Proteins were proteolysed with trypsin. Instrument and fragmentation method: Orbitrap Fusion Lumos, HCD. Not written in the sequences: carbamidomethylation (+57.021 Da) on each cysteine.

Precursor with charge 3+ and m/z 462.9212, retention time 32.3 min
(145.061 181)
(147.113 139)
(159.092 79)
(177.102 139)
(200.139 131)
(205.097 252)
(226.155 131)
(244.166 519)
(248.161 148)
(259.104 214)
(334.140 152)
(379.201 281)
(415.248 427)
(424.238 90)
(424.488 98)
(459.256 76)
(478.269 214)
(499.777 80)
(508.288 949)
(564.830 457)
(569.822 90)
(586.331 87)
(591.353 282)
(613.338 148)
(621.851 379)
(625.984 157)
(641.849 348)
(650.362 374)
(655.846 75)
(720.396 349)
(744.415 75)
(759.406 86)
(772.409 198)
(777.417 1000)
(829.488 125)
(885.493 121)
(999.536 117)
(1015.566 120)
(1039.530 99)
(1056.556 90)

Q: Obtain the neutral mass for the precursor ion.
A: Neutral mass: 1385.742 Da; formula: (m/z − 1.00728) × 3.

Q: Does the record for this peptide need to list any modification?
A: No modifications to list.

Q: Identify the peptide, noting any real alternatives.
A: SGNLWTRLGSAPK [0.99]

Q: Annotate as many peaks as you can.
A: 147.113 (y1); 244.166 (y2); 459.256 (y5); 829.488 (y8); 415.248 (y8++); 1015.566 (y9); 508.288 (y9++); 564.830 (y10++); 621.851 (y11++); 650.362 (y12++); 145.061 (b2); 259.104 (b3); 226.155 (y2-H2O); 499.777 (y9-NH3++); 613.338 (y11-NH3++); 641.849 (y12-NH3++); 159.092 (immonium W)
Likely interfering peptide: FGELVMTK/2 at m/z 462.75, with 205.097 (b2); 248.161 (y2); 334.140 (b3); 379.201 (y3); 478.269 (y4); 591.353 (y5); 720.396 (y6); 777.417 (y7)